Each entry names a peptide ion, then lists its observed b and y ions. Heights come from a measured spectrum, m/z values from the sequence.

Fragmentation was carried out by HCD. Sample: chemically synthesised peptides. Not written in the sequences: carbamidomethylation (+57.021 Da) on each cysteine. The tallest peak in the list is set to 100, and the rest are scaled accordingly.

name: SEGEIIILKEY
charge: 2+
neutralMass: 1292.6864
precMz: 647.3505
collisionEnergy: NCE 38
mass: [182.081, 217.082, 274.103, 311.124, 403.146, 439.219, 516.230, 552.303, 629.314, 665.387, 742.398, 778.471, 891.555, 1077.619, 1112.620]
y: [22, 100, 60, 6, 51, 80, 20, 31, 10, 13, 3, 11, 3, 2, 1]
ion: ["y1", "b2", "b3", "y2", "b4", "y3", "b5", "y4", "b6", "y5", "b7", "y6", "y7", "y9", "b10"]

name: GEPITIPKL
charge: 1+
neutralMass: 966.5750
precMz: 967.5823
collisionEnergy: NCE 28
mass: [260.197, 284.124, 357.250, 397.208, 470.334, 498.256, 571.381, 611.340, 781.518]
y: [5, 10, 100, 11, 9, 30, 14, 39, 31]
ion: ["y2", "b3", "y3", "b4", "y4", "b5", "y5", "b6", "y7"]

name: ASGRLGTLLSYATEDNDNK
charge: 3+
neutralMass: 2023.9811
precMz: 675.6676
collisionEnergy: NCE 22
mass: [147.113, 261.156, 378.722, 418.175, 435.264, 478.780, 490.226, 535.225, 560.311, 578.741, 595.830, 605.253, 646.354, 734.295, 756.436, 835.343, 869.520, 906.380, 956.552, 1069.443, 1156.475]
y: [24, 20, 13, 14, 20, 40, 12, 23, 36, 18, 41, 22, 16, 47, 39, 100, 29, 93, 34, 22, 25]
ion: ["y1", "y2", "b8++", "y7++", "b9++", "b10++", "y4", "y9++", "b11++", "y10++", "b12++", "y5", "b13++", "y6", "b8", "y7", "b9", "y8", "b10", "y9", "y10"]

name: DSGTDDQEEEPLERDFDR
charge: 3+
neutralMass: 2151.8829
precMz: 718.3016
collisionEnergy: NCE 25
mass: [175.119, 203.066, 361.135, 476.162, 524.265, 588.786, 653.307, 781.858, 839.371, 896.885, 947.409, 975.919]
y: [18, 17, 8, 4, 30, 29, 36, 38, 67, 100, 34, 100]
ion: ["y1", "b2", "b4", "b5", "y8++", "y9++", "y10++", "y12++", "y13++", "y14++", "y15++", "y16++"]

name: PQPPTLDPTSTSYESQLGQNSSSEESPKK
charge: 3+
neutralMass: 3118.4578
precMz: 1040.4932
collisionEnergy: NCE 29
mass: [147.113, 226.119, 275.208, 323.171, 372.261, 459.293, 546.762, 588.335, 610.791, 634.356, 639.302, 695.844, 717.378, 749.383, 759.873, 803.389, 804.410, 867.911, 891.442, 947.483, 949.442, 978.474, 992.958, 1092.517, 1186.048, 1220.575, 1222.595, 1243.562, 1277.597, 1350.628, 1390.681, 1399.154, 1447.681, 1514.701, 1605.771, 1734.814]
y: [4, 100, 2, 3, 23, 18, 2, 7, 4, 8, 18, 14, 3, 20, 2, 11, 9, 3, 13, 3, 4, 17, 3, 21, 29, 9, 4, 6, 55, 3, 21, 13, 91, 2, 8, 2]
ion: ["y1", "b2", "y2", "b3", "y3", "y4", "y10++", "y5", "y11++", "b6", "y12++", "y13++", "y6", "b7", "y14++", "y15++", "y7", "y16++", "y8", "b9", "y17++", "y9", "y18++", "y10", "y22++", "y11", "b12", "y23++", "y12", "y25++", "y13", "y26++", "y27++", "b14", "y15", "y16"]

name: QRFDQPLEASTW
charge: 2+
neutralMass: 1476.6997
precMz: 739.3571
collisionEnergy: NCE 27
mass: [205.097, 285.167, 306.145, 386.690, 393.177, 443.233, 464.214, 507.754, 543.272, 547.262, 586.788, 593.257, 675.321, 675.328, 772.374, 803.393, 885.458, 1014.500, 1085.537, 1172.569, 1273.617]
y: [75, 5, 81, 22, 11, 20, 8, 68, 33, 31, 9, 7, 100, 100, 4, 24, 46, 70, 67, 50, 31]
ion: ["y1", "b2", "y2", "b6++", "y3", "b7++", "y4", "b8++", "b9++", "b4", "b10++", "y5", "b5", "y11++", "b6", "y7", "b7", "b8", "b9", "b10", "b11"]

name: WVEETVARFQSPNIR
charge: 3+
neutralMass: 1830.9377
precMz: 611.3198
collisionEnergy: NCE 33
mass: [175.119, 250.153, 286.155, 288.203, 415.198, 499.299, 509.283, 544.802, 586.331, 594.336, 644.860, 709.381, 714.389, 773.902, 823.436, 861.458]
y: [7, 1, 6, 1, 2, 2, 2, 7, 3, 8, 20, 25, 2, 100, 35, 3]
ion: ["y1", "y4++", "b2", "y2", "b3", "y4", "y8++", "y9++", "y5", "y10++", "y11++", "y12++", "y6", "y13++", "y14++", "y7"]

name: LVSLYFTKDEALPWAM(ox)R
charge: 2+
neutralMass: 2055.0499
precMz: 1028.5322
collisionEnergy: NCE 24
mass: [175.119, 213.160, 300.192, 322.154, 393.191, 413.276, 576.339, 676.324, 723.408, 740.866, 789.408, 822.398, 824.455, 860.445, 878.940, 922.456, 952.550, 971.990, 989.487, 1067.577, 1104.514, 1196.620, 1232.609, 1267.657, 1333.657, 1380.741, 1480.725, 1643.789]
y: [10, 5, 8, 5, 10, 7, 12, 100, 7, 8, 13, 17, 10, 14, 12, 46, 11, 4, 22, 18, 37, 7, 20, 19, 28, 59, 26, 14]
ion: ["y1", "b2", "b3", "y2", "y3", "b4", "b5", "y5", "b6", "y12++", "y6", "y13++", "b7", "y7", "y14++", "y15++", "b8", "y16++", "y8", "b9", "y9", "b10", "y10", "b11", "y11", "b12", "y12", "y13"]

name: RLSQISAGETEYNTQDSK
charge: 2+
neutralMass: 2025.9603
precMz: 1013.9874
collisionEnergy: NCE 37
mass: [147.113, 234.145, 349.172, 477.230, 485.283, 578.278, 598.367, 685.399, 692.321, 756.436, 813.458, 855.384, 942.500, 1043.548, 1172.591, 1271.539, 1335.654, 1449.697, 1678.803, 1793.830]
y: [28, 100, 44, 13, 21, 33, 29, 15, 18, 23, 15, 12, 49, 21, 88, 9, 21, 23, 9, 12]
ion: ["y1", "y2", "y3", "y4", "b4", "y5", "b5", "b6", "y6", "b7", "b8", "y7", "b9", "b10", "b11", "y11", "b12", "b13", "b15", "b16"]

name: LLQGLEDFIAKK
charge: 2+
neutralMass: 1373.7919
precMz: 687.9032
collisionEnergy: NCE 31
mass: [147.113, 227.175, 275.208, 346.245, 355.234, 412.255, 459.329, 574.819, 606.397, 631.361, 721.424, 769.409, 850.467, 963.551, 1020.572, 1148.631]
y: [42, 47, 19, 28, 22, 15, 14, 54, 25, 45, 23, 10, 41, 12, 100, 38]
ion: ["y1", "b2", "y2", "y3", "b3", "b4", "y4", "y10++", "y5", "y11++", "y6", "b7", "y7", "y8", "y9", "y10"]

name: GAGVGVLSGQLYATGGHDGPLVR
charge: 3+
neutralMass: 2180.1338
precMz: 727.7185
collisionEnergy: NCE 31
mass: [129.066, 175.119, 186.087, 274.187, 285.156, 342.177, 397.219, 425.730, 441.246, 454.241, 484.324, 504.765, 540.283, 541.346, 554.330, 621.815, 641.362, 656.373, 678.357, 742.386, 770.897, 793.432, 814.413, 820.905, 850.453, 870.955, 907.474, 920.489, 949.000, 1008.522, 1027.045, 1079.559, 1242.623, 1355.707, 1483.765, 1540.787, 1627.819]
y: [13, 29, 72, 5, 36, 35, 5, 3, 20, 6, 9, 15, 15, 80, 6, 27, 4, 19, 23, 9, 53, 12, 94, 2, 18, 100, 46, 17, 71, 49, 3, 55, 51, 18, 1, 5, 3]
ion: ["b2", "y1", "b3", "y2", "b4", "b5", "y7++", "y8++", "b6", "y9++", "y4", "y10++", "y11++", "y5", "b7", "y12++", "b8", "y6", "y13++", "y14++", "y15++", "y7", "y16++", "b18++", "y8", "y17++", "y9", "y18++", "y19++", "y10", "y21++", "y11", "y12", "y13", "y14", "y15", "y16"]

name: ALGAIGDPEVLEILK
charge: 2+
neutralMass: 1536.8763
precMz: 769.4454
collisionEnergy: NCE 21
mass: [147.113, 185.128, 242.150, 260.197, 313.187, 373.281, 426.271, 483.293, 502.324, 598.320, 613.356, 615.408, 648.874, 677.385, 733.927, 923.483, 940.571, 1036.567, 1055.598, 1112.620, 1165.610, 1225.704, 1278.694, 1353.762]
y: [6, 14, 21, 8, 85, 7, 63, 11, 7, 29, 9, 6, 8, 26, 4, 3, 47, 4, 18, 100, 4, 31, 3, 11]
ion: ["y1", "b2", "b3", "y2", "b4", "y3", "b5", "b6", "y4", "b7", "y11++", "y5", "y12++", "y13++", "y14++", "b10", "y8", "b11", "y9", "y10", "b12", "y11", "b13", "y13"]

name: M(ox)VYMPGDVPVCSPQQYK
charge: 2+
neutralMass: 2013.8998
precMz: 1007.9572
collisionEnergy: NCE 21
mass: [147.113, 247.111, 310.176, 410.174, 541.215, 638.268, 663.346, 695.289, 737.853, 750.378, 803.374, 810.316, 909.384, 910.409, 1105.506, 1106.530, 1205.598, 1265.536, 1320.625, 1352.568, 1377.647, 1474.699, 1605.740, 1768.803]
y: [2, 13, 3, 57, 40, 1, 6, 1, 33, 6, 14, 6, 34, 12, 4, 57, 9, 3, 1, 3, 3, 100, 12, 5]
ion: ["y1", "b2", "y2", "b3", "b4", "b5", "y5", "b6", "y13++", "y6", "y14++", "b7", "b8", "y7", "b10", "y9", "y10", "b11", "y11", "b12", "y12", "y13", "y14", "y15"]

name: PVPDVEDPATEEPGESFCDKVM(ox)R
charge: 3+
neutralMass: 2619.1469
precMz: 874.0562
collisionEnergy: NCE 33
mass: [175.119, 197.128, 275.163, 322.154, 409.208, 412.691, 421.223, 486.225, 508.277, 529.742, 549.318, 594.263, 622.774, 637.319, 664.345, 671.300, 735.821, 752.346, 800.343, 824.375, 850.866, 886.385, 920.436, 934.911, 971.444, 992.425, 1056.946, 1058.476, 1106.480, 1150.526, 1163.994, 1187.518, 1212.520, 1244.540, 1279.569, 1341.593, 1470.635, 1599.678, 1868.815]
y: [26, 77, 7, 15, 9, 7, 17, 7, 6, 12, 37, 4, 5, 8, 14, 98, 6, 20, 5, 21, 14, 6, 5, 92, 15, 12, 9, 28, 8, 4, 4, 5, 18, 13, 21, 100, 14, 9, 5]
ion: ["y1", "b2", "y4++", "y2", "b4", "y6++", "y3", "y7++", "b5", "y8++", "y4", "y9++", "y10++", "b6", "y5", "y11++", "y12++", "b7", "y13++", "y6", "y14++", "y15++", "b9", "y16++", "y7", "y17++", "y18++", "y8", "y19++", "b11", "y20++", "y9", "y21++", "y10", "b12", "y11", "y12", "y13", "y16"]